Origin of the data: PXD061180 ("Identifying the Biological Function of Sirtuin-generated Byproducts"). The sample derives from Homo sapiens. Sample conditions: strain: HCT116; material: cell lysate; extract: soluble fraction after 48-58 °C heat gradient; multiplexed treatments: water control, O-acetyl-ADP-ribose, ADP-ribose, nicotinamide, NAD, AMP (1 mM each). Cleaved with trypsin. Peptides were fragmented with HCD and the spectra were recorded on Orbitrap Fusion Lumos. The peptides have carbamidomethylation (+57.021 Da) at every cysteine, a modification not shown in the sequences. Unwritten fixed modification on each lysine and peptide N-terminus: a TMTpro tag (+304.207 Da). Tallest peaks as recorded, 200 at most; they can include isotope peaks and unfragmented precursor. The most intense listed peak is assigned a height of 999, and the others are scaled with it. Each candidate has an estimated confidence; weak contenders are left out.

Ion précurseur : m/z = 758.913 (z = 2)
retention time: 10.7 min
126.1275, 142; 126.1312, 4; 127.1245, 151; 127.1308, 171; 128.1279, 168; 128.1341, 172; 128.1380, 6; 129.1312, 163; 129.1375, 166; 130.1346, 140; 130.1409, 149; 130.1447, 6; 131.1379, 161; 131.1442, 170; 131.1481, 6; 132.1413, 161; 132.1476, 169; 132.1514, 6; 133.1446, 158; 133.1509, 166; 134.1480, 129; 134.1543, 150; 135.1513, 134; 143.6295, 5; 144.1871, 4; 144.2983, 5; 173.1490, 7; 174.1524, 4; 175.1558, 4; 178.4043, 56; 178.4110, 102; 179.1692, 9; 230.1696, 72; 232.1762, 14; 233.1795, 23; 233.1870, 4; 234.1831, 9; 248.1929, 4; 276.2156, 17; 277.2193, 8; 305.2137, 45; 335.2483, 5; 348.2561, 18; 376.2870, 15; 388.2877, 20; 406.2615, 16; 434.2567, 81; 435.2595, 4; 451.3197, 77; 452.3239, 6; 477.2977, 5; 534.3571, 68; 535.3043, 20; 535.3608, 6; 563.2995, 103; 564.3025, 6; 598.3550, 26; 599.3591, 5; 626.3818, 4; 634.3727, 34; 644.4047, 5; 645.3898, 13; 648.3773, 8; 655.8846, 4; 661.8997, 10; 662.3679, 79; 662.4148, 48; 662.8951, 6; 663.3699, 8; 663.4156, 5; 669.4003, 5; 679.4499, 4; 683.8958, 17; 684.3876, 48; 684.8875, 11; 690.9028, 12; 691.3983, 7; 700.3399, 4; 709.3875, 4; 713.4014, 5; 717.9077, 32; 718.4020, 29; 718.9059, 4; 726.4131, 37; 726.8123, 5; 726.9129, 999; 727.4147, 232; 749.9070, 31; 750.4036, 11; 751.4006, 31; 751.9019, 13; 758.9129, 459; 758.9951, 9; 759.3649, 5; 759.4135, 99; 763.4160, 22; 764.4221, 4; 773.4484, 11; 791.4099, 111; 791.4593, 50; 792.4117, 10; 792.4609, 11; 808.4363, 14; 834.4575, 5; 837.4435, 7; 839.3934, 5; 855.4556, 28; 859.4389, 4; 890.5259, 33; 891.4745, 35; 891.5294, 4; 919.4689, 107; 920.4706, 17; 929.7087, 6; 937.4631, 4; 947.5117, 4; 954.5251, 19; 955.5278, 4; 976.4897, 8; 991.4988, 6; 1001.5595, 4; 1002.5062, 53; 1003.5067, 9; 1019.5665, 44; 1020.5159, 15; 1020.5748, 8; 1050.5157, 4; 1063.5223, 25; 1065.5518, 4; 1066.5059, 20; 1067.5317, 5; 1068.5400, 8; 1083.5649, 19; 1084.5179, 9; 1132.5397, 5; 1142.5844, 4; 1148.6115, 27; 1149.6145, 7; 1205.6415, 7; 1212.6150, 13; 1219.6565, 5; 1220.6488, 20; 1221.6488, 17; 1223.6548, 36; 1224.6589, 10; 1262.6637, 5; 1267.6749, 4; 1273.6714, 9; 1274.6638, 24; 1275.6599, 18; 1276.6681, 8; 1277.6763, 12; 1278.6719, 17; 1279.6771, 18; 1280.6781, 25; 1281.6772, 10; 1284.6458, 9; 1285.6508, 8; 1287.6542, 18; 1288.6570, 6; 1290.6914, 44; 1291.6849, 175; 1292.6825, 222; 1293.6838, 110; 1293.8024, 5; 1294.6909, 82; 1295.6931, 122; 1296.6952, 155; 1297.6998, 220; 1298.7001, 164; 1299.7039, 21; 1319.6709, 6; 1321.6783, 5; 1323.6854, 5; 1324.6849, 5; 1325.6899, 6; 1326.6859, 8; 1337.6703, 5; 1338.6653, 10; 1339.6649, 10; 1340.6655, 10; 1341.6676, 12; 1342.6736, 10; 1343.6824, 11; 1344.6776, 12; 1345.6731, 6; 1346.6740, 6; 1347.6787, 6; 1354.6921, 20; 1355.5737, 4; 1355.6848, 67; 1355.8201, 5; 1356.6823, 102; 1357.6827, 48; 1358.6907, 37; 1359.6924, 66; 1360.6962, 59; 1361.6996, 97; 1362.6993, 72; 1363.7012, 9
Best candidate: EEVEQM[Oxidation]K (prob. 0.99)
Modifications: oxidation on M6 | Matched intensity: 65% | Backbone bonds with an ion: 6 of 6 | From protein: Hsp70-binding protein 1 (HSPBP1, Q9NZL4) | Organism: Homo sapiens | Measured neutral mass: 1515.811 Da | Stretches of unproven order: none
Annotated peaks: y1 at 451.3197; y2 at 598.3550; y3 at 726.4131; y4 at 855.4556; y5 at 954.5251; y6 at 1083.5649; b1 at 434.2567; b2 at 563.2995; b3 at 662.3679; b4 at 791.4099; b5 at 919.4689; b6 at 1066.5059; y2-CH4SO at 534.3571; y3-CH4SO at 662.4148; y3-NH3 at 709.3875; y4-CH4SO at 791.4593; y4-H2O at 837.4435; y5-CH4SO at 890.5259; y6-CH4SO at 1019.5665; y6-H2O at 1065.5518; b6-CH4SO at 1002.5062; a1 at 406.2615; a2 at 535.3043; a3 at 634.3727; a4 at 763.4160; a5 at 891.4745; precursor-CH4SO^2+ at 726.9129; precursor-H2O^2+ at 749.9070; precursor^2+ at 758.9129; tag ion at 305.2137; tag reporter at 126.1275; tag reporter at 126.1312; tag reporter at 127.1245; tag reporter at 127.1308; tag reporter at 128.1279; tag reporter at 128.1341; tag reporter at 128.1380; tag reporter at 129.1312; tag reporter at 129.1375; tag reporter at 130.1346; tag reporter at 130.1409; tag reporter at 130.1447; tag reporter at 131.1379; tag reporter at 131.1442; tag reporter at 131.1481; tag reporter at 132.1413; tag reporter at 132.1476; tag reporter at 132.1514; tag reporter at 133.1446; tag reporter at 133.1509; tag reporter at 134.1480; tag reporter at 134.1543; tag reporter at 135.1513; b1 isotope at 435.2595; y1 isotope at 452.3239; y2-CH4SO isotope at 535.3608; b2 isotope at 564.3025; y2 isotope at 599.3591; b3 isotope at 663.3699; y3-CH4SO isotope at 663.4156; precursor-CH4SO^2+ isotope at 727.4147; precursor-H2O^2+ isotope at 750.4036; precursor^2+ isotope at 759.4135; a4 isotope at 764.4221; b4 isotope at 792.4117; y4-CH4SO isotope at 792.4609; y5-CH4SO isotope at 891.5294; b5 isotope at 920.4706; y5 isotope at 955.5278; b6-CH4SO isotope at 1003.5067; y6-CH4SO isotope at 1020.5748